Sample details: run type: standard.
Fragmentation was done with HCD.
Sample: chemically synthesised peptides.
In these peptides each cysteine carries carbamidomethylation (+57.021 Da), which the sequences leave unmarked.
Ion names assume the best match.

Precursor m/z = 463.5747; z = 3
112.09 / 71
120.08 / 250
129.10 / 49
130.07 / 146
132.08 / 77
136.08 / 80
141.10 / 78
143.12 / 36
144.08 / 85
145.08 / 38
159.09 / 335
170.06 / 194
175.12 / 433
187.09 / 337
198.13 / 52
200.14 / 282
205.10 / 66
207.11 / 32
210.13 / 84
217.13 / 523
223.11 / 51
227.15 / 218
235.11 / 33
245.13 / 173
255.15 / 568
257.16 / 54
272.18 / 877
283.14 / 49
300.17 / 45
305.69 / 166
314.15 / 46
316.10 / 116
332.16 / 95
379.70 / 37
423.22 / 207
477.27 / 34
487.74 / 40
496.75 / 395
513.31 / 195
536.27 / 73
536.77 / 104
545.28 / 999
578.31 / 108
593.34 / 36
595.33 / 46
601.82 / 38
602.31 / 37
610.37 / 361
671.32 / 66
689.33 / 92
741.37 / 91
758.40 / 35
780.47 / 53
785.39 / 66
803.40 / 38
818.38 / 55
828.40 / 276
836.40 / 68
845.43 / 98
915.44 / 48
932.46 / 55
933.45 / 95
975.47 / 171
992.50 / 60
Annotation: 175.12 is y1, 595.33 is y4, 758.40 is y5, 379.70 is y5++, 845.43 is y6, 423.22 is y6++, 992.50 is y7, 496.75 is y7++, 545.28 is y8++, 601.82 is y9++, 300.17 is b2, 578.31 is y4-NH3, 741.37 is y5-NH3, 828.40 is y6-NH3, 975.47 is y7-NH3, 487.74 is y7-H2O++, 536.27 is y8-H2O++, 536.77 is y8-NH3++, 272.18 is a2, 207.11 is internal FS-CO, 217.13 is internal PF-CO, 235.11 is internal FS, 245.13 is internal PF, 314.15 is internal PFS-H2O, 332.16 is internal PFS, 112.09 is imm R-NH3, 120.08 is imm F, 136.08 is imm Y, 159.09 is imm W
Candidate: WIPFSYTYRR (confidence 0.99)
Mods: none; Elemental formula: C68H93N17O15; Calculated monoisotopic mass: 1387.7037 Da; Backbone bonds with an ion: 7 of 9; Precursor neutral mass: 1387.702 Da; Order not fixed by the main ion series: T7-R9